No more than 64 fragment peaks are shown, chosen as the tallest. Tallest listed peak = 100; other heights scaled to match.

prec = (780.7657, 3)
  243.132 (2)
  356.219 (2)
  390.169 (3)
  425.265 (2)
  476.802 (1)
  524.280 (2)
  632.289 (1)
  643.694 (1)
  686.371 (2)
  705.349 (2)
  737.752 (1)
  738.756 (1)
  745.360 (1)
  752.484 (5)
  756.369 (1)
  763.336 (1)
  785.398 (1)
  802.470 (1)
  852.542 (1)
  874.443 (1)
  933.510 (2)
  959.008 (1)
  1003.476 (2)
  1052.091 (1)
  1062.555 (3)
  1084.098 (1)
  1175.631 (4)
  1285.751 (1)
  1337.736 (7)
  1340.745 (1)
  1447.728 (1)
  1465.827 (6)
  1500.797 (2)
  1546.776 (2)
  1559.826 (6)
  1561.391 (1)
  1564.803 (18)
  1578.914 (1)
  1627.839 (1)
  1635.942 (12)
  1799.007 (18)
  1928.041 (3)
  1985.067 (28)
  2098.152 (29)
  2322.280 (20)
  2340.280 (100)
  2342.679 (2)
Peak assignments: 425.27 y3, 752.48 y5, 476.80 y7(2+), 1337.74 y10, 1465.83 y11, 1578.91 y12, 1635.94 y13, 1799.01 y14, 1928.04 y15, 1985.07 y16, 2098.15 y17, 737.75 y18(3+), 243.13 b2, 356.22 b3, 705.35 b6, 524.28 b5-18, 2340.28 prec
Candidate sequences:
1. ELLGEYGLKPQC(cam)TVIK(hib)HLR (prob. 85%)
Formula: C105H174N28O30S | Cleavages seen: 12 of 18 | Protein match: Ubiquitin-like protein ISG15 (Isg15, Q64339) | Protein positions: 133-151 | Precursor neutral mass: 2339.275 Da | Residues the ladder does not order: P10-C12, T13-V14, I15-K16, H17-R19

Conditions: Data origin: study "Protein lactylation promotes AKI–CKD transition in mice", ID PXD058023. The sample is from Mus musculus. Sample conditions: material: kidney. Digestion enzyme: trypsin. The experiment used timsTOF Pro as its mass spectrometer. The peak lists were processed by MaxQuant, which moves fragments of known charge to their 1+ m/z.